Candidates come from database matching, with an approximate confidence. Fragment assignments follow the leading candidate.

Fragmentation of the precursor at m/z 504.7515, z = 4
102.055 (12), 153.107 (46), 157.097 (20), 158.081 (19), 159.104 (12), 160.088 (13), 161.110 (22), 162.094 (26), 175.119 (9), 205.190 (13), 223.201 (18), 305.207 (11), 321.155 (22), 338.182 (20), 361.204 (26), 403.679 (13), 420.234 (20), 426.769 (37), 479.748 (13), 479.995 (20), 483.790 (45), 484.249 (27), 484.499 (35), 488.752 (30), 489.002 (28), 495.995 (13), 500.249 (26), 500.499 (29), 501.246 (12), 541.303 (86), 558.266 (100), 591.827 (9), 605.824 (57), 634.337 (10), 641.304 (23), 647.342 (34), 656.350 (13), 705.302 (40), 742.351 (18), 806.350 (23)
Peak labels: y_1 (175.12) | y_2 (338.18) | y_3 (501.25) | y_4 (558.27) | y_5 (705.30) | y_6 (806.35) | y_6++ (403.68) | b_1 (420.23) | b_2++ (426.77) | b_3++ (483.79) | b_4++ (541.30) | b_5++ (605.82) | b_6++ (656.35) | y_2-NH3 (321.16) | y_5-CH4SO (641.30) | y_6-CH4SO (742.35) | b_6-H2O++ (647.34) | precursor-CH4SO++++ (488.75) | precursor-H2O++++ (500.25) | precursor-NH3++++ (500.50) | imm E (102.06) | precursor-CH4SO++++ iso1 (489.00)
Call: (itraq8)-DK(itraq8)NDETM(ox)GYYR
Conf.: near certain
Modifications: an iTRAQ 8-plex tag on the N-terminus, an iTRAQ 8-plex tag on K2 and oxidation on M7; Molecular formula: C72[13C]14H134N22[15N]2O29S; Precursor mass error: -5.5 ppm; Share of listed intensity explained: 66%; Bonds covered: 10 of 10; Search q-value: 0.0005; From protein: Protein fucoxanthin chlorophyll a/c protein (PTTT1_LOCUS2598, A0A8J9T4S5); Residues: 55-65; Taxon: Phaeodactylum tricornutum; Observed mass: 2014.977 Da

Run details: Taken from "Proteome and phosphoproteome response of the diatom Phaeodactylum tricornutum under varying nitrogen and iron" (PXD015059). The sample under study is from Phaeodactylum tricornutum. Protein cleavage by trypsin. Acquired on LTQ Orbitrap Velos.